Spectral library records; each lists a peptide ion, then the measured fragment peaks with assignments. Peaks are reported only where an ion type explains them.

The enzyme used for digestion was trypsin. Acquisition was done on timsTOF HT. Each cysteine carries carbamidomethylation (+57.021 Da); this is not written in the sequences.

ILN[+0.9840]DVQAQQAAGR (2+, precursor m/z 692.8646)
(344.146, 102) int. LN[+0.9840]D
(374.213, 71) y4
(443.215, 76) int. LN[+0.9840]DV
(457.225, 101) b4
(502.275, 146) y5
(538.295, 58) b5-H2O
(556.298, 222) b5
(571.265, 102) y11-NH3++
(579.776, 68) y11++
(630.330, 269) y6
(636.322, 106) y12++
(684.329, 66) y7-NH3
(684.357, 202) b6
(701.367, 417) y7
(829.431, 709) y8
(883.448, 38) b8
(1043.531, 64) y10
(1158.553, 230) y11
(1384.716, 999) precursor
Estimated confidence: 99%